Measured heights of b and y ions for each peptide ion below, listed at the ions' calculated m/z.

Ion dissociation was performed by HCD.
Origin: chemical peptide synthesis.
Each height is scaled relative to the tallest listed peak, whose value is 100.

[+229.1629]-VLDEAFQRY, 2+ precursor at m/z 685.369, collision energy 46
182.081;7% (y1)
329.239;45% (b1)
338.182;9% (y2)
407.198;1% (y6(2+))
442.323;19% (b2)
466.241;6% (y3)
557.350;100% (b3)
613.309;3% (y4)
684.346;16% (y5)
686.392;86% (b4)
757.429;46% (b5)
813.389;25% (y6)
904.498;7% (b6)
928.416;4% (y7)
1041.500;5% (y8)

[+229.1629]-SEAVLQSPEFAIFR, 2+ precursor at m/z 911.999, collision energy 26
446.245;50% (b2)
517.282;50% (b3)
616.350;100% (b4)
729.434;50% (b5)
857.493;50% (b6)
944.525;50% (b7)
966.504;50% (y8)
1207.647;50% (y10)

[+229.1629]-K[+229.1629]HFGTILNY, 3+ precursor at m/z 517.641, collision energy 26
182.081;19% (y1)
296.124;14% (y2)
362.747;3% (b2(2+))
409.208;1% (y3)
436.281;4% (b3(2+))
464.792;3% (b4(2+))
515.316;37% (b5(2+))
571.858;100% (b6(2+))
587.428;1% (b1)
628.400;90% (b7(2+))
685.421;89% (b8(2+))

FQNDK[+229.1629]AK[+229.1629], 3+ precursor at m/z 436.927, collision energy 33
276.134;12% (b2)
376.276;10% (y1)
402.789;22% (y3(2+))
447.313;11% (y2)
460.302;17% (y4(2+))
517.324;100% (y5(2+))
581.353;15% (y6(2+))

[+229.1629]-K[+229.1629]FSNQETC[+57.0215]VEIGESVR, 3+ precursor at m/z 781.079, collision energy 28
532.319;33% (b5(2+))
596.840;100% (b6(2+))
647.364;33% (b7(2+))
660.367;33% (y6)
727.379;33% (b8(2+))
776.913;33% (b9(2+))
789.410;33% (y7)
841.435;67% (b10(2+))

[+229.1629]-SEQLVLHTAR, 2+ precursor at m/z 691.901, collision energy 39
175.119;77% (y1)
246.156;11% (y2)
317.202;27% (b1)
347.204;15% (y3)
446.245;35% (b2)
484.263;20% (y4)
518.803;16% (b7(2+))
569.327;20% (b8(2+))
574.303;59% (b3)
597.347;24% (y5)
604.845;6% (b9(2+))
687.387;86% (b4)
696.415;24% (y6)
786.456;100% (b5)
809.499;17% (y7)
899.540;79% (b6)
937.558;23% (y8)
1066.600;17% (y9)
1208.684;20% (b9)

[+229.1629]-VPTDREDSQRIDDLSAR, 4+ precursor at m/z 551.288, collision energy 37
175.119;62% (y1)
246.156;7% (y2)
329.239;95% (b1)
333.188;27% (y3)
399.737;17% (b5(2+))
446.272;89% (y4)
464.258;8% (b6(2+))
471.914;26% (b10(3+))
473.259;9% (y8(2+))
509.609;4% (b11(3+))
520.929;81% (y13(3+))
521.772;84% (b7(2+))
527.339;11% (b3)
537.289;8% (y9(2+))
547.951;79% (b12(3+))
559.271;4% (y14(3+))
561.299;54% (y5)
565.288;19% (b8(2+))
580.805;81% (y10(2+))
586.294;100% (b13(3+))
623.988;8% (b14(3+))
625.305;34% (y16(3+))
629.317;17% (b9(2+))
638.318;31% (y11(2+))
642.366;26% (b4)
652.999;19% (b15(3+))
676.326;33% (y6)
676.678;15% (b16(3+))
702.839;17% (y12(2+))
789.410;11% (y7)

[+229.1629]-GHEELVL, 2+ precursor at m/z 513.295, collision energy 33
132.102;2% (y1)
231.170;6% (y2)
341.672;100% (b4(2+))
398.214;73% (b5(2+))
424.251;13% (b2)
447.748;5% (b6(2+))
553.293;4% (b3)
682.336;22% (b4)
795.420;13% (b5)
894.488;1% (b6)

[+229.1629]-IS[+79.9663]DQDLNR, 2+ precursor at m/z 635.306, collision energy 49
175.119;100% (y1)
289.162;13% (y2)
323.169;2% (y5(2+))
343.254;26% (b1)
402.246;76% (y3)
517.273;6% (y4)
645.331;23% (y5)
760.358;3% (y6)

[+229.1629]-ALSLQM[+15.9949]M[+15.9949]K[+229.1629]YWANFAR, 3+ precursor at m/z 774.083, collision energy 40
175.119;100% (y1)
246.156;14% (y2)
301.207;99% (b1)
393.224;12% (y3)
414.291;67% (b2)
501.323;99% (b3)
507.267;17% (y4)
578.305;26% (y5)
614.407;64% (b4)
642.856;22% (y8(2+))
742.466;62% (b5)
764.384;33% (y6)
889.501;3% (b6)
927.447;36% (y7)
964.512;2% (b12(2+))
1284.705;7% (y8)

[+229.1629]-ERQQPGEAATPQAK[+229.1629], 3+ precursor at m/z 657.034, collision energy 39
258.161;3% (b2(2+))
288.189;3% (y3(2+))
322.190;4% (b3(2+))
336.716;46% (y4(2+))
359.213;3% (b1)
376.276;22% (y1)
386.219;8% (b4(2+))
387.240;6% (y5(2+))
434.746;2% (b5(2+))
447.313;42% (y2)
463.256;6% (b6(2+))
515.314;6% (b2)
527.778;51% (b7(2+))
563.296;47% (b8(2+))
575.371;21% (y3)
598.815;59% (b9(2+))
643.372;2% (b3)
649.339;47% (b10(2+))
672.424;100% (y4)
761.894;6% (b12(2+))
771.431;6% (b4)
773.472;11% (y5)
797.413;1% (b13(2+))
805.944;2% (y13(2+))
844.509;5% (y6)
915.546;4% (y7)
925.505;1% (b6)
1054.548;4% (b7)
1125.585;3% (b8)
1196.622;5% (b9)
1198.663;2% (y10)
1297.670;5% (b10)